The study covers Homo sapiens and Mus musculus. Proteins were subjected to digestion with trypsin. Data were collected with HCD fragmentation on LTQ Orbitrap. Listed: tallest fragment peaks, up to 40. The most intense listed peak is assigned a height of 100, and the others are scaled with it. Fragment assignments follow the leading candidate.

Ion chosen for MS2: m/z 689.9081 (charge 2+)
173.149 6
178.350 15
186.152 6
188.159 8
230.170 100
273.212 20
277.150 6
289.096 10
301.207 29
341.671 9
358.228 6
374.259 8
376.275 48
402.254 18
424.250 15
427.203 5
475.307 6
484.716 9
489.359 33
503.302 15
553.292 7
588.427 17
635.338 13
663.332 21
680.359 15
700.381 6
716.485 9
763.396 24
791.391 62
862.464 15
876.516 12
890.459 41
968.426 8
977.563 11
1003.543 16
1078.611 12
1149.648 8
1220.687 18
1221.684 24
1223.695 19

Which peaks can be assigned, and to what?
y1 +K[TMT6plex] 376.275
y2 +I 489.359
y3 +V 588.427
y4 +Q 716.485
y5 +C[Carbamidomethyl] 876.516
y6 +T 977.563
y7 +T 1078.611
b1 +[TMT6plex]-A 301.207
b2 +T 402.254
b3 +T 503.302
b4 +C[Carbamidomethyl] 663.332
b5 +Q 791.391
b6 +V 890.459
b7 +I 1003.543
a1 273.212
a2 374.259
a3 475.307
a4 635.338
a5 763.396
a6 862.464
internal C[Carbamidomethyl]Q 289.096
tag ion 230.170

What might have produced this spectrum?
[TMT6plex]-ATTC[Carbamidomethyl]QVIK[TMT6plex] (prob. 99%)

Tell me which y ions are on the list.
y1, y2, y3, y4, y5, y6 and y7.

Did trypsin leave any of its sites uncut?
There are none.

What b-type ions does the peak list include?
b1, b2, b3, b4, b5, b6 and b7.

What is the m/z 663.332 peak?
The ion at m/z 663.332 is b4, corresponding to the first 4 residues (ATTC), charge 1+.